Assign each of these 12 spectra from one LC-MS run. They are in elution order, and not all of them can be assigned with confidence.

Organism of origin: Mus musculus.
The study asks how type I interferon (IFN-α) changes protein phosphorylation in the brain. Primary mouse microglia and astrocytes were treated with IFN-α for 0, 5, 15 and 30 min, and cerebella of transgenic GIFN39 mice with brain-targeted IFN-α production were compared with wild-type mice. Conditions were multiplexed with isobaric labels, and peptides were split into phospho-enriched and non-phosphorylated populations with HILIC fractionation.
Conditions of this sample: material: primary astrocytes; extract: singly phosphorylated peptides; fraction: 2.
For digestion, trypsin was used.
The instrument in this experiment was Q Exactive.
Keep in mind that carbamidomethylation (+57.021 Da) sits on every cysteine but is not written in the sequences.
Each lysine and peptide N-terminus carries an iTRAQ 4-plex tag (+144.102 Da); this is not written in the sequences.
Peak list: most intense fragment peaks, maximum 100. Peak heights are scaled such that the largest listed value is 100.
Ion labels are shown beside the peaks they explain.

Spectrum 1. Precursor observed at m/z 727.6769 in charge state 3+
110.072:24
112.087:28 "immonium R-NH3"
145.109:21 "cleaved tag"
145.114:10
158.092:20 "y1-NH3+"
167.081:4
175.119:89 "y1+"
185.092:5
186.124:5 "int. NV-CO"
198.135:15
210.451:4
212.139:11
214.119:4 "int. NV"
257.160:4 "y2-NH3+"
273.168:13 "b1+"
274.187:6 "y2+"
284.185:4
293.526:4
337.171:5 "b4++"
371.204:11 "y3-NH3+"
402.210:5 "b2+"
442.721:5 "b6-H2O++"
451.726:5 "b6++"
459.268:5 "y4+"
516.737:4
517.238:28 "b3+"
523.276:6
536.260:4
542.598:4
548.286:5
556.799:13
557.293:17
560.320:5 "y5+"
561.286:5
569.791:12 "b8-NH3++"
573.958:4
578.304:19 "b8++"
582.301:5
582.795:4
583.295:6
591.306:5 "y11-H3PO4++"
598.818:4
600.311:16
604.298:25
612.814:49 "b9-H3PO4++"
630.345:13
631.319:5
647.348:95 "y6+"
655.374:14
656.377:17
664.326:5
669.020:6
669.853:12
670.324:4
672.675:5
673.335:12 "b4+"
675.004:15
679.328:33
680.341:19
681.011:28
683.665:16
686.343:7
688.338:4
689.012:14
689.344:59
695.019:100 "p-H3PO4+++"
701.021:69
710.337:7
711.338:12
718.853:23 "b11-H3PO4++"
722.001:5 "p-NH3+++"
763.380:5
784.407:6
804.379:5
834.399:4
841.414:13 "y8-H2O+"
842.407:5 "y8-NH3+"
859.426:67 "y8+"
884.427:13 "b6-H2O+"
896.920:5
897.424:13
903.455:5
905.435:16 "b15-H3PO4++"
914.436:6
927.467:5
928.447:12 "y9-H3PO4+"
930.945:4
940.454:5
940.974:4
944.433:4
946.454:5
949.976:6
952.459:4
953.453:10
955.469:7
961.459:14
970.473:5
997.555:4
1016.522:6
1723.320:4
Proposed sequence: QEDRQTPRS(ph)PDSTANVR (0.95)

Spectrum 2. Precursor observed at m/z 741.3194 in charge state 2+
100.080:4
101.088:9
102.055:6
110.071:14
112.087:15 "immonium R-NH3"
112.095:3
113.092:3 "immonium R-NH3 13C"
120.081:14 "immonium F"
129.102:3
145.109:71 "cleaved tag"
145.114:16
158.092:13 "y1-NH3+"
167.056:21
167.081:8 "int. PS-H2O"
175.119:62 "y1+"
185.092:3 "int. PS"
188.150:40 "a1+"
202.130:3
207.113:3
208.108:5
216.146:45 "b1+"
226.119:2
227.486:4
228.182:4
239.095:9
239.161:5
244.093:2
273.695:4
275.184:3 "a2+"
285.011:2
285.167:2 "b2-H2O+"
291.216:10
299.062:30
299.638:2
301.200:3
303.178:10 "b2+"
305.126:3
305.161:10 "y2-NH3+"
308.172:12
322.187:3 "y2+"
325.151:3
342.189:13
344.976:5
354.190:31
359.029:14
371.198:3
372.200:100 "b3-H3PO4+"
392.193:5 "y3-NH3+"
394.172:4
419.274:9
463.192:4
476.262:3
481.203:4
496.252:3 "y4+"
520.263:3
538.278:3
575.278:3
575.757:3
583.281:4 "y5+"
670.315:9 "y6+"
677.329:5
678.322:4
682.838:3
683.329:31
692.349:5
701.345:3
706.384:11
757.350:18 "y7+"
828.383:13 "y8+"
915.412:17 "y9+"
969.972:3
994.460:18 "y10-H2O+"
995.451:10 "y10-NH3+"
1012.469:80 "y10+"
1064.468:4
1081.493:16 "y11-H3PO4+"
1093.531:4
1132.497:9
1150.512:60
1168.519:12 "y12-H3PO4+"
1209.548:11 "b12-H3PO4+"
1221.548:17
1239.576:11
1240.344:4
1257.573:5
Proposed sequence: ASS(ph)PSASSSSSFR (0.90)

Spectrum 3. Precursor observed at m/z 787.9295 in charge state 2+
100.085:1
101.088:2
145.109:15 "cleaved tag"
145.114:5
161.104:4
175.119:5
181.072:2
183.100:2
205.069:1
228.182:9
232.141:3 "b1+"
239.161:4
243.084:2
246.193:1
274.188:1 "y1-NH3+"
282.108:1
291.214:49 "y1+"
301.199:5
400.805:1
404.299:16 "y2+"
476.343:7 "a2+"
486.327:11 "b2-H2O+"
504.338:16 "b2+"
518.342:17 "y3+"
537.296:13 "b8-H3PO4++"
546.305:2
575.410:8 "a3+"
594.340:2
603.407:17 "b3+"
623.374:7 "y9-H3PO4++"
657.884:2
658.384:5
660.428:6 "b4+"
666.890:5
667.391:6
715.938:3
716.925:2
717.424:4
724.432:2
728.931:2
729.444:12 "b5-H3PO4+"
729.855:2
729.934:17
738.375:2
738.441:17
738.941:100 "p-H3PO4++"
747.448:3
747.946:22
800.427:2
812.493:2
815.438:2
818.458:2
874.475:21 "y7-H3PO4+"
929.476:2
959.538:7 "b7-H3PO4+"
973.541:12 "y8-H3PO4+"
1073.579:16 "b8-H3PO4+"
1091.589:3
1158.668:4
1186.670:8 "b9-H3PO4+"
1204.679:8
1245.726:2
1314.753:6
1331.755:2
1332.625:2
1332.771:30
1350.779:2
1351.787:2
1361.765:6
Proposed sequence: SKVGS(ph)TENIK (0.55); SKVGST(ph)ENIK (0.45)

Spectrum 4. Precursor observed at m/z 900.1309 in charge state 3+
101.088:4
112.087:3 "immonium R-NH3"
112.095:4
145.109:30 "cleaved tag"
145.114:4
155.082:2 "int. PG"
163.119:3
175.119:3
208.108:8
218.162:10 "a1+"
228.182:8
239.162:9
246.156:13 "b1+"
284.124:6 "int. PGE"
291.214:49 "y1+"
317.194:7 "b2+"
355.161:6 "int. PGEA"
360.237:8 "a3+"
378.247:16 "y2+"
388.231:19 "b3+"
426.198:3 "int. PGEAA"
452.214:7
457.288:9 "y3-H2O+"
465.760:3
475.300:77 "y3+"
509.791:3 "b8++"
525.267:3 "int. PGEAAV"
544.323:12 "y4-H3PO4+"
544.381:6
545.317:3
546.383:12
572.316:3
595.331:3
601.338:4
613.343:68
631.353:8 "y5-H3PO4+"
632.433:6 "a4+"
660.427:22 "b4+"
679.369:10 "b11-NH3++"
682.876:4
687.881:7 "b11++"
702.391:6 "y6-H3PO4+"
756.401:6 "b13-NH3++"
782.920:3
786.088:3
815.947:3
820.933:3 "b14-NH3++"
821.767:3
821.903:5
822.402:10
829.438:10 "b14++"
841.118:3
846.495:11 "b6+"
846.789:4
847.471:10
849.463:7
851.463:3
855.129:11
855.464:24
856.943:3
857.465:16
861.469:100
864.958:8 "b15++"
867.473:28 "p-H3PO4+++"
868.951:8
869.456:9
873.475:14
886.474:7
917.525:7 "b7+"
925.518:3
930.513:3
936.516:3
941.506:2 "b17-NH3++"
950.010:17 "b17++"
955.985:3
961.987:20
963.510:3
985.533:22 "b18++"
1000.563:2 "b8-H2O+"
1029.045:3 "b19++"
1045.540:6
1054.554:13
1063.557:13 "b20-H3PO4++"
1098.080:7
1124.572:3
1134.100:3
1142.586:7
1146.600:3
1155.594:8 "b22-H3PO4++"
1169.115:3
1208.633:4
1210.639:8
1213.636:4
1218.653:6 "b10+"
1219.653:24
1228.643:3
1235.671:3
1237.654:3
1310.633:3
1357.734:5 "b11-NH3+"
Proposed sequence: TAAKGEATAERPGEAAVASS(ph)PSK (0.99)

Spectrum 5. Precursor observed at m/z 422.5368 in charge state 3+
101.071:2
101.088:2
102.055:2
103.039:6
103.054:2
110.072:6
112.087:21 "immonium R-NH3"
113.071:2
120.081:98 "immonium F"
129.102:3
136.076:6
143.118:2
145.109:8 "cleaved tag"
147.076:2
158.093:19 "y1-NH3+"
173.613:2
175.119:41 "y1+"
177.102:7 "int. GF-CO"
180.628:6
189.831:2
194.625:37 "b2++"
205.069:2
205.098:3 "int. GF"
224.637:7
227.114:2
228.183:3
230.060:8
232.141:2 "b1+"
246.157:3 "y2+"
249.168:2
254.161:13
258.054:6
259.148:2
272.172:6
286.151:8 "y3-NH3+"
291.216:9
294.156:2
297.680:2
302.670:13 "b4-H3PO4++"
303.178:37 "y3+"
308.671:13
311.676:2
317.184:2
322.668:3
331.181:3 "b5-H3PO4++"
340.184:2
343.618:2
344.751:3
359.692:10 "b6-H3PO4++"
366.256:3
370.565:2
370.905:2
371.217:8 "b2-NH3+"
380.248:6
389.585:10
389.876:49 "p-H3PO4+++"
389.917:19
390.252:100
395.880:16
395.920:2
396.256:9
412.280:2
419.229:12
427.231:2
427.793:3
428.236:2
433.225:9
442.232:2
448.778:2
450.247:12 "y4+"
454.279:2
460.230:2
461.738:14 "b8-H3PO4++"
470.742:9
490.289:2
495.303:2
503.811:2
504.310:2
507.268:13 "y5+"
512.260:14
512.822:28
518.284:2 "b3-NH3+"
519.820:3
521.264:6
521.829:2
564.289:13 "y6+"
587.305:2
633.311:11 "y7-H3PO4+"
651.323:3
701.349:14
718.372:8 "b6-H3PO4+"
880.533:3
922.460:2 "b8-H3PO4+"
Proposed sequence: SRFS(ph)GGFGAR (0.99)

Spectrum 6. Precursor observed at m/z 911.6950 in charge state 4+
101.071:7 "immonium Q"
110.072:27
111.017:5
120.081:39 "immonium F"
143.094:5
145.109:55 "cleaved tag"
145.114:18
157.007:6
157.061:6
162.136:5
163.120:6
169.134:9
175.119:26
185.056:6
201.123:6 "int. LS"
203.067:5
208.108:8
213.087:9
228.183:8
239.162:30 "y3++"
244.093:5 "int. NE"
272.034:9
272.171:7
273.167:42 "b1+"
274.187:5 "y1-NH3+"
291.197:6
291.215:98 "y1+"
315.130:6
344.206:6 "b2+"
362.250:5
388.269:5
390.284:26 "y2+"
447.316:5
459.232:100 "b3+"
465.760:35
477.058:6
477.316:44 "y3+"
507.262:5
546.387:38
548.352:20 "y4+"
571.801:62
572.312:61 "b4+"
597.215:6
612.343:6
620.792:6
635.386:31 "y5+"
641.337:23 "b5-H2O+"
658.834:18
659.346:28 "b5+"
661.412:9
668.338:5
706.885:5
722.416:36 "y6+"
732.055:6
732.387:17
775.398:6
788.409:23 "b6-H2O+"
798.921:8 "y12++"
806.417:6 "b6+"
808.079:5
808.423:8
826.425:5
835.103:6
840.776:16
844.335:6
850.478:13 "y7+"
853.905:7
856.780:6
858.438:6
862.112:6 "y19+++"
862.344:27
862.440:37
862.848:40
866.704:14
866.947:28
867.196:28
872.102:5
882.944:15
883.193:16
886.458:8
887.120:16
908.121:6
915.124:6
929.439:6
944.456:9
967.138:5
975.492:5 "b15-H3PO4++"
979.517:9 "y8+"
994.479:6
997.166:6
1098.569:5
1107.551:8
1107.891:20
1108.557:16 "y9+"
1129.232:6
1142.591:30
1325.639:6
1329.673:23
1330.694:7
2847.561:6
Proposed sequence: QADLSFSS(ph)PVEM(ox)KNEKSEEEQSSASVK (0.70); QADLSFS(ph)SPVEM(ox)KNEKSEEEQSSASVK (0.25)

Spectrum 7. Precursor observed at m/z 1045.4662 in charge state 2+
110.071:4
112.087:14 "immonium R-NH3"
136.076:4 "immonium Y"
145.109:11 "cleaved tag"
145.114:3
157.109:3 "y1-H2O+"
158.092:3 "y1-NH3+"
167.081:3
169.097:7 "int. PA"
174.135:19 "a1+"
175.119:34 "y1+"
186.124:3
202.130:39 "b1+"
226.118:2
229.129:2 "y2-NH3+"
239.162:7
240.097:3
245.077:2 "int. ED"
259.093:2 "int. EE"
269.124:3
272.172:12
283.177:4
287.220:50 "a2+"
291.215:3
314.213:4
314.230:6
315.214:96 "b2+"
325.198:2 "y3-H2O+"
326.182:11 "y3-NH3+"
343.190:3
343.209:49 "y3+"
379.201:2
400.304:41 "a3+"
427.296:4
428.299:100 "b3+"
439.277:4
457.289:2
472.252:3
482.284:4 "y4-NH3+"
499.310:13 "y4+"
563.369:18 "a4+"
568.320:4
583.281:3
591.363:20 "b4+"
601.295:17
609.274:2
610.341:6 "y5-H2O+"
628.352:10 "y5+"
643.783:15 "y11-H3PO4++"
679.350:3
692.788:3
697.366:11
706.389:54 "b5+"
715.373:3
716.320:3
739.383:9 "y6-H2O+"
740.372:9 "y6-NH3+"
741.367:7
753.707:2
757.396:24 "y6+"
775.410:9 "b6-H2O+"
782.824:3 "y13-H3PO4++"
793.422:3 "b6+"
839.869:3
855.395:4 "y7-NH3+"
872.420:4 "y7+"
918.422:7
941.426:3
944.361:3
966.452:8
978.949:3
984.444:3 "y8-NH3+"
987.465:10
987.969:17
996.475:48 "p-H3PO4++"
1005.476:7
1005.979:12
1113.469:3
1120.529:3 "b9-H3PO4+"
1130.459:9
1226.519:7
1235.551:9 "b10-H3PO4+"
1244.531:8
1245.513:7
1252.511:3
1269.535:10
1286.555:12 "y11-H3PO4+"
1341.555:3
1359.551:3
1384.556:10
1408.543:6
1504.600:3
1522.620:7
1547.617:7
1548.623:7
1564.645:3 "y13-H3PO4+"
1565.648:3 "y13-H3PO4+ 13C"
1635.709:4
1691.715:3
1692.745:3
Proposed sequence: GLLYDSS(ph)EEDEERPAR (0.65); GLLYDS(ph)SEEDEERPAR (0.35)

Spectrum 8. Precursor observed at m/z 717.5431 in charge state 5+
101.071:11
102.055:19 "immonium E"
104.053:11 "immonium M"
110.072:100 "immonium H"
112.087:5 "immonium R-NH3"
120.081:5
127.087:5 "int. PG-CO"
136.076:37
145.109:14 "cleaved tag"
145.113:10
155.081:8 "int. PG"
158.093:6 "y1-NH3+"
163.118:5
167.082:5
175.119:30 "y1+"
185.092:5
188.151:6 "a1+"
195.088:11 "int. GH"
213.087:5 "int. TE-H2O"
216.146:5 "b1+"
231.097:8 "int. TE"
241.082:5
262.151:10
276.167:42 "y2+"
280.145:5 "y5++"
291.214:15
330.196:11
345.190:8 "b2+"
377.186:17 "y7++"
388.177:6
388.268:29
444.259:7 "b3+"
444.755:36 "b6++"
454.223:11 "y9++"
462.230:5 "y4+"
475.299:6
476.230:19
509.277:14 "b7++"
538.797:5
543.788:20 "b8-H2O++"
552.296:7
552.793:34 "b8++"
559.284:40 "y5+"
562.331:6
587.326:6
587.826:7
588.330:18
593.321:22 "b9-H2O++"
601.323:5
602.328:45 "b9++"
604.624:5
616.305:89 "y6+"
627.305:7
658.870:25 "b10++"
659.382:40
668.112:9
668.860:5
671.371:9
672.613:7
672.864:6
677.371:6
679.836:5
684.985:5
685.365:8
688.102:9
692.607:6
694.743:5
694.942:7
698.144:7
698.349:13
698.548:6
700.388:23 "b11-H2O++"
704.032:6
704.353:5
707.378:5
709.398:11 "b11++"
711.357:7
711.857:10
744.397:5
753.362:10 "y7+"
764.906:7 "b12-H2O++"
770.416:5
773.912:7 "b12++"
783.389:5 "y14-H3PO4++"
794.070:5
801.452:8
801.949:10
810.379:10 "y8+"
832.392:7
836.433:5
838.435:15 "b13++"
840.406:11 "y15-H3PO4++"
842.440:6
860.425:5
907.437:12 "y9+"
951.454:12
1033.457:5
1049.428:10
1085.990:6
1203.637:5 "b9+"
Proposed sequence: AEVGKDESVITEEMNGKEMS(ph)PGHGPGETR (0.99)

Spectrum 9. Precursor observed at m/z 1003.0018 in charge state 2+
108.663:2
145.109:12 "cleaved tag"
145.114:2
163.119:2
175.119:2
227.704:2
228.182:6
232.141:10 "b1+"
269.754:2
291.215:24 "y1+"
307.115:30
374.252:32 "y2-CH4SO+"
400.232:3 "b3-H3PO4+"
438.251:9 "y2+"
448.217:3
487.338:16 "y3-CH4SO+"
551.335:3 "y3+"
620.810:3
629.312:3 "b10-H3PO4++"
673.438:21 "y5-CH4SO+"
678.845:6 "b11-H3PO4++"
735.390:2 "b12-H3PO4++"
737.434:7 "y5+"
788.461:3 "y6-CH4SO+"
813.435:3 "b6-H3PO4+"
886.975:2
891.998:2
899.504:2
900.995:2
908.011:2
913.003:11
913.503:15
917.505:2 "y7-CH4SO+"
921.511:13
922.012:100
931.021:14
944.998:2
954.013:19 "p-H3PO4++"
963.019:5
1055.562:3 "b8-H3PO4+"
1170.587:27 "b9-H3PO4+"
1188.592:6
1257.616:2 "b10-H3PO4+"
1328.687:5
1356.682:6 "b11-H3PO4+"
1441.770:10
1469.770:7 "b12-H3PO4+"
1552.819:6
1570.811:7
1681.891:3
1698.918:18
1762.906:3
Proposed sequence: SVS(ph)QERLEDSVLM(ox)K (0.95)

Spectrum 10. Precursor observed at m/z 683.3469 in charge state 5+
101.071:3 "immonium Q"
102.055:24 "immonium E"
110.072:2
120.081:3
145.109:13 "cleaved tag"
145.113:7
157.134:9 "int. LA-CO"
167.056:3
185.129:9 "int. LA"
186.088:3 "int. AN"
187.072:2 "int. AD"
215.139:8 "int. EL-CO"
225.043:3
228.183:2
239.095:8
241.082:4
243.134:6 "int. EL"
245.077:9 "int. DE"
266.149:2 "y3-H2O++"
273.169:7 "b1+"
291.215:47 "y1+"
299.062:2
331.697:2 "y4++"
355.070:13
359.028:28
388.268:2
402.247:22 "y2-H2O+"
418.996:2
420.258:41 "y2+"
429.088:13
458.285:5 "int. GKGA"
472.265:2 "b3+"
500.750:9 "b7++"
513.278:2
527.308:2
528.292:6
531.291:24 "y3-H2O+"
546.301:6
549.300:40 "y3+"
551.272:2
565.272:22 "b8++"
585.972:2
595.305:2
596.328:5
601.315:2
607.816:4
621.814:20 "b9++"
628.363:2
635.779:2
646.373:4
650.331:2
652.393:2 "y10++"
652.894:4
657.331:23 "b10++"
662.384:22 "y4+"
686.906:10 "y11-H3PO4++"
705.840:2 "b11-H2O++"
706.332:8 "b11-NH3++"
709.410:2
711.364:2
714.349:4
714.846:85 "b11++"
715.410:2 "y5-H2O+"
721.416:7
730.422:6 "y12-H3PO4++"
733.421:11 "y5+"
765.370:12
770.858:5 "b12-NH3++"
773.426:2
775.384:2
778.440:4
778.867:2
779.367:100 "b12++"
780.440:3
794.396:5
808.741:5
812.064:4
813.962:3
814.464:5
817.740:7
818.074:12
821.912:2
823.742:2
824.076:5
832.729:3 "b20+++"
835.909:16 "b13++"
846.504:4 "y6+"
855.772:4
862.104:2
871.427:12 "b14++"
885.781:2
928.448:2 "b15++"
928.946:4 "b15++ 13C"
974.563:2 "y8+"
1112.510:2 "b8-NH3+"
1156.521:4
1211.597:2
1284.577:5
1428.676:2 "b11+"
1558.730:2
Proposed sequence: QAQQERDELADEIANSS(ph)GKGALALEEK (0.90); QAQQERDELADEIANS(ph)SGKGALALEEK (0.10)

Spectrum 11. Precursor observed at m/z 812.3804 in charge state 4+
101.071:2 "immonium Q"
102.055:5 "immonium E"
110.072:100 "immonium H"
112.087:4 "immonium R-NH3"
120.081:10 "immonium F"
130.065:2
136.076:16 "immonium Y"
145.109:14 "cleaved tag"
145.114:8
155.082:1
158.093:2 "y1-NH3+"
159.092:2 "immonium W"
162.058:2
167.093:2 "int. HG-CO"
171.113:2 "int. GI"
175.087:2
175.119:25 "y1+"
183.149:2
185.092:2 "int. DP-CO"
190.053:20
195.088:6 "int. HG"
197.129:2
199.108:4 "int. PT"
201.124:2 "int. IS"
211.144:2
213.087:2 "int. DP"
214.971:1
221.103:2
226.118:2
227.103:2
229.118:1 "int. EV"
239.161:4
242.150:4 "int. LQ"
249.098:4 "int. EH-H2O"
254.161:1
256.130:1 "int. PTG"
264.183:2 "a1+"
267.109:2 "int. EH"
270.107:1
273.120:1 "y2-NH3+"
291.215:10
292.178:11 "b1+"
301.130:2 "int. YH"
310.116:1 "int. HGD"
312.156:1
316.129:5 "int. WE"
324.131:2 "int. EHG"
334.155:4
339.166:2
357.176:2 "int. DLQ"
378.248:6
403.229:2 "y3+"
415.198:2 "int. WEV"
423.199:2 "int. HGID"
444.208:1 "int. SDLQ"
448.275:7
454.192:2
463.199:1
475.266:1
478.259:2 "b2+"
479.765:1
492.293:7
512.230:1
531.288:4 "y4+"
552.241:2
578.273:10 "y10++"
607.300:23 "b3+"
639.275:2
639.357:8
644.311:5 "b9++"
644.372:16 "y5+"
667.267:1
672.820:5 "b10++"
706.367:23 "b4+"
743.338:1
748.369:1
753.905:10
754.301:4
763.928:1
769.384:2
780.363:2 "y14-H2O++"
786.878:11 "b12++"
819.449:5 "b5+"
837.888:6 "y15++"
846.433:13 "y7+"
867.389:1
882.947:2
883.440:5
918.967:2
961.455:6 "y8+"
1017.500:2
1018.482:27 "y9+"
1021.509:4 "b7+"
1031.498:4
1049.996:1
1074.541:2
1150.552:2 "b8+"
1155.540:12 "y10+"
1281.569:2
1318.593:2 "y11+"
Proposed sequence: FWEVISDEHGIDPTGTYHGDSDLQLDR (0.99)

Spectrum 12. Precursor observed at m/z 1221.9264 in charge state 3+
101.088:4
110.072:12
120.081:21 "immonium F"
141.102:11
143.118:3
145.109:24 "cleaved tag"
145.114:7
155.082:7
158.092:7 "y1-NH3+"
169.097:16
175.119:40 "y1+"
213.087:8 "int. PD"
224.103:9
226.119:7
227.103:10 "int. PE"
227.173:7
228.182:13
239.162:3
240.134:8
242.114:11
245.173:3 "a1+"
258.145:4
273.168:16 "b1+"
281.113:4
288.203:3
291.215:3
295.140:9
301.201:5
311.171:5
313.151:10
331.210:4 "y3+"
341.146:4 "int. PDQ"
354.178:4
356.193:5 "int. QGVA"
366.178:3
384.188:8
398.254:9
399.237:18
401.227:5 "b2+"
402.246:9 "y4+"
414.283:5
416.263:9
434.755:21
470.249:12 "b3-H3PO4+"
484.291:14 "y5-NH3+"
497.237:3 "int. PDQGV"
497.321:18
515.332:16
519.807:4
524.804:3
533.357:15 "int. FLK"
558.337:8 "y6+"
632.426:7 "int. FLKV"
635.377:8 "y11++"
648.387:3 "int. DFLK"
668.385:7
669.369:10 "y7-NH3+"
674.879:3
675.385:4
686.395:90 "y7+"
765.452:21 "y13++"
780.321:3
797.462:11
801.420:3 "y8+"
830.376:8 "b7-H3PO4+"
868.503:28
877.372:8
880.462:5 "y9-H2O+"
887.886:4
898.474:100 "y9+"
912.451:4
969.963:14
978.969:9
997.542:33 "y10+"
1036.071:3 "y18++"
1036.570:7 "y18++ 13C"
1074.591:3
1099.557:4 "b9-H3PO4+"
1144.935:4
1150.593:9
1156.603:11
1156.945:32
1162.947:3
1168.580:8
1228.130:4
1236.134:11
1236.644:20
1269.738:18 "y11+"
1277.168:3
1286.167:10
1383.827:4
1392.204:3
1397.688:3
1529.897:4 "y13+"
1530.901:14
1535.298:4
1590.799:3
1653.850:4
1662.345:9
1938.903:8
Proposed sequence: QQS(ph)TGSDRLSQT(ph)PESLDFLKVPDQGVAGVR (0.45); QQS(ph)TGSDRLS(ph)QTPESLDFLKVPDQGVAGVR (0.30); QQSTGS(ph)DRLSQT(ph)PESLDFLKVPDQGVAGVR (0.05); anything else (0.20)